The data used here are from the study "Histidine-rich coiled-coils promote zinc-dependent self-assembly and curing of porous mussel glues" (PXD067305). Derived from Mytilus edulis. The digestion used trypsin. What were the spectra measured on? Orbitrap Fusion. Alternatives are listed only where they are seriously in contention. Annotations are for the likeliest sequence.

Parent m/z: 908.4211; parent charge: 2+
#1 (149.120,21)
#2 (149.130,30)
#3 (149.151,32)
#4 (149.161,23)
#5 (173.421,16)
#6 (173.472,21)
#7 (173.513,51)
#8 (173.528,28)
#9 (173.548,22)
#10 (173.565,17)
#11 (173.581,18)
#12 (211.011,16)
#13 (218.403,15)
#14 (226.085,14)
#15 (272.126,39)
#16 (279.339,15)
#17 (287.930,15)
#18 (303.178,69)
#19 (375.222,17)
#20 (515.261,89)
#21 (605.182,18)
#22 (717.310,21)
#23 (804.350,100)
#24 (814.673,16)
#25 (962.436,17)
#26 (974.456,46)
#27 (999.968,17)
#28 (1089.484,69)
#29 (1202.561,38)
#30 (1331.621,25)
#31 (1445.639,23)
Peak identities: 303.178 (y2), 515.261 (y4), 717.310 (y6), 804.350 (y7), 974.456 (y9), 1089.484 (y10), 1202.561 (y11), 1331.621 (y12), 1445.639 (y13), 272.126 (b3)
Peptide matches:
1. GVDVNELN[Deamidated]GISSDPDQR [secure]
Calculated monoisotopic mass: 1814.8283 Da
Matched intensity: 54%
Bond coverage: 10 of 16
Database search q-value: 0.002
From protein: COL6A (MEDL_55952, A0A8S3URJ1)
Residues: 170-186
Organism: Mytilus edulis